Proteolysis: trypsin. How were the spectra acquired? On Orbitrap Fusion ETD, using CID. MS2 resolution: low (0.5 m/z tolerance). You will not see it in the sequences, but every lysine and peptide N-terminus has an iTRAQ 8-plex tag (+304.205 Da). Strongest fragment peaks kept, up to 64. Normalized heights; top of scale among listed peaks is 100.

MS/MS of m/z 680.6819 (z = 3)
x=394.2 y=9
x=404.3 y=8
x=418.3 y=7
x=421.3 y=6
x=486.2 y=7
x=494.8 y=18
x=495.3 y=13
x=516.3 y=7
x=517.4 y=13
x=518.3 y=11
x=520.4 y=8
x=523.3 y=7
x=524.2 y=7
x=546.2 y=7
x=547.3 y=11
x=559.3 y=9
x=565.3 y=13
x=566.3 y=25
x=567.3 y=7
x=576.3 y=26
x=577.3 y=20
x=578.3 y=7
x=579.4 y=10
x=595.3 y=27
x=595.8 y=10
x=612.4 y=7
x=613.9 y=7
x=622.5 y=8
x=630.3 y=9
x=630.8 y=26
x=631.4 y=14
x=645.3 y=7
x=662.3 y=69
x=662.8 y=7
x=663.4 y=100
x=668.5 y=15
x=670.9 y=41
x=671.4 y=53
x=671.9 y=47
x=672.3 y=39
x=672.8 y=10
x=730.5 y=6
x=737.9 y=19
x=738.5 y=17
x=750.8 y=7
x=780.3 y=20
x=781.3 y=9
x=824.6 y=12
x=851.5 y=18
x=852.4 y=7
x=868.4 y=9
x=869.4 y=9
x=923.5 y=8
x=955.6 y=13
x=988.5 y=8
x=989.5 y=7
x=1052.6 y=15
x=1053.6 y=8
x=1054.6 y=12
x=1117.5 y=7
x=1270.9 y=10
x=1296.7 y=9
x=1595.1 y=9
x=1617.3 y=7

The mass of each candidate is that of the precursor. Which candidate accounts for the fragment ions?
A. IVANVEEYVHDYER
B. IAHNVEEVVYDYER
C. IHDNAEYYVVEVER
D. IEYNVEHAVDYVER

D. Matches among the b and y ions: 3 for A, 2 for B, 5 for C and 16 for D.

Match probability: 0.99
Fragment ions: b1 (418.3), y8++ (494.8), b2 (547.3), y9++ (559.3), y4 (566.3), y4 13C (567.3), b7++ (595.3), b8++ (630.8), y5-H2O (663.4), b9-H2O++ (671.4), b10++ (737.9), y6 (780.3), y6 13C (781.3), b4 (824.6), y7 (851.5), y7 13C (852.4), b12++ (869.4), b5 (923.5), y8 (988.5), b6 (1052.6), b6 13C (1053.6), y9 (1117.5)